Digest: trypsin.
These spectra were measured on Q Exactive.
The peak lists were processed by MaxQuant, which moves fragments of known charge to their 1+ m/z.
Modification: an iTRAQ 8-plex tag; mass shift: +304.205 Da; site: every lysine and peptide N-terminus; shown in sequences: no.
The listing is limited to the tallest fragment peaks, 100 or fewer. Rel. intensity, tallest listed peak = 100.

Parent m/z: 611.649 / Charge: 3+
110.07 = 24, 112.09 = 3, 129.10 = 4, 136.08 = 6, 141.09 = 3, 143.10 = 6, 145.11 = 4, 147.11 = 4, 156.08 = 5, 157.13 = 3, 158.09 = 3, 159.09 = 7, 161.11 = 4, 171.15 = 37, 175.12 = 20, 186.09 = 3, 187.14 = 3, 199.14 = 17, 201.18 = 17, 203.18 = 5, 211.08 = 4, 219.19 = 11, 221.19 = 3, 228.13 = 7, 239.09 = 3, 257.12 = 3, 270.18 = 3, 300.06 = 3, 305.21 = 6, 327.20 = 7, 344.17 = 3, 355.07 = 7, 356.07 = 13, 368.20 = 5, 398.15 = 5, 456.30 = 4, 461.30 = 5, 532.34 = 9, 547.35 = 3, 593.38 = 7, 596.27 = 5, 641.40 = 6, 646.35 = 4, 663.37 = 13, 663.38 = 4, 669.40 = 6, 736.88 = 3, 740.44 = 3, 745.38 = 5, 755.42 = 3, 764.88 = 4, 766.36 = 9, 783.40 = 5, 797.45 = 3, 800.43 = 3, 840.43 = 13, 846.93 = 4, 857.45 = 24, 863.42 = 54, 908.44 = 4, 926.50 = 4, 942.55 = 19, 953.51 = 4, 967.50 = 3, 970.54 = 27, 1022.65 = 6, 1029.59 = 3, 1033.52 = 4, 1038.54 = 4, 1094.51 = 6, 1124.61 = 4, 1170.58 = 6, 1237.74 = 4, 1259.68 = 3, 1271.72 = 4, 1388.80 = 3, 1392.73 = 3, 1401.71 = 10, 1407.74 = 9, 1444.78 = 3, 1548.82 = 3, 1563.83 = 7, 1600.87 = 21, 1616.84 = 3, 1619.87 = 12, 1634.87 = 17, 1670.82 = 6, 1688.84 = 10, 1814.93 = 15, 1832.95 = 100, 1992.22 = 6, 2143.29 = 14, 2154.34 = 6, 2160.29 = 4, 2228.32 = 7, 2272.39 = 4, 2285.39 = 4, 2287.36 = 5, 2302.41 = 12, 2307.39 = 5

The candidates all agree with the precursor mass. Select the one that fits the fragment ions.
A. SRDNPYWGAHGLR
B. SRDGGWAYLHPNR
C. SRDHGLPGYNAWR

C; SRDHGLPGYNAWR. Matching the b and y ions to the spectrum gives 3 for A, 3 for B and 12 for C.

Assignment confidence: confident
Identified fragments:
m/z 1832.95: prec
m/z 863.42: y7
m/z 970.54: b6
m/z 857.45: b5
m/z 110.07: imm H
m/z 175.12: y1
m/z 942.55: a6
m/z 840.43: b5-NH3
m/z 663.37: b3
m/z 1401.71: b10
m/z 766.36: y6
m/z 159.09: imm W
m/z 1170.58: y10
m/z 305.21: cleaved tag
m/z 136.08: imm Y
m/z 783.40: b4-NH3
m/z 1124.61: b8
m/z 1033.52: y9
m/z 953.51: b6-NH3
m/z 646.35: b3-NH3
m/z 158.09: y1-NH3
m/z 112.09: imm R-NH3
m/z 800.43: b4
m/z 344.17: y2-NH3
m/z 736.88: b11²⁺